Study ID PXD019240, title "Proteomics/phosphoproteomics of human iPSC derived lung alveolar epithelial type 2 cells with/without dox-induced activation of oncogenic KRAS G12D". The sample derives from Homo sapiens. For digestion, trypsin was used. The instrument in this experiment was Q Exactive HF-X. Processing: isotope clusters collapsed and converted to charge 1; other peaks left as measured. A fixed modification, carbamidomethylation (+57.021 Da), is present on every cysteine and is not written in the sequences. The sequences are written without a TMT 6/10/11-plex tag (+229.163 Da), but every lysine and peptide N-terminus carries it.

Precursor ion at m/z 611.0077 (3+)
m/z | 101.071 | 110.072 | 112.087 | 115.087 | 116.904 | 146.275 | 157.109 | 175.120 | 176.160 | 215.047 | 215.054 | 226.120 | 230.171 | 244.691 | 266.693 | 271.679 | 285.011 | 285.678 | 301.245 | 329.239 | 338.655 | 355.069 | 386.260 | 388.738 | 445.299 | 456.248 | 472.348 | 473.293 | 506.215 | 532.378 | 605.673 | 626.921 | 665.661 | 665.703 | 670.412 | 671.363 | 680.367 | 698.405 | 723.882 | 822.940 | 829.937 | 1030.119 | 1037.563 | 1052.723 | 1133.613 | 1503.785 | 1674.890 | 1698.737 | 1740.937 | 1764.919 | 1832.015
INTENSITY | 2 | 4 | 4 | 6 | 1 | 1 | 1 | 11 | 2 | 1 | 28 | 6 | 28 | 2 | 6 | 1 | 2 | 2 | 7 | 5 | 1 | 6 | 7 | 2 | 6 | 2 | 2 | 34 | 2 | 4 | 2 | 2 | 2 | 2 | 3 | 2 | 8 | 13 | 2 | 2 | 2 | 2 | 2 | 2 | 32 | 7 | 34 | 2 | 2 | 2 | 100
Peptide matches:
1. VGSPQPSSSGGEKR (0.90)
Modified residues: only the fixed ones
Formula: C71[13C]8H133N21[15N]2O26
Calculated monoisotopic mass: 1830.0001 Da
Bonds covered: 6 of 13
From protein: ATP-dependent DNA helicase Q4 (RECQL4, O94761)
Organism: Homo sapiens
Observed mass: 1830.001 Da
What each peak is:
* 101.071 = imm Q
* 112.087 = imm R-NH3
* 157.109 = y1-H2O
* 175.120 = y1
* 230.171 = whole tag
* 266.693 = y2++
* 301.245 = a1
* 329.239 = b1
* 386.260 = b2
* 445.299 = a3
* 473.293 = b3
* 532.378 = y2
* 670.412 = a5
* 698.405 = b5
* 1133.613 = y9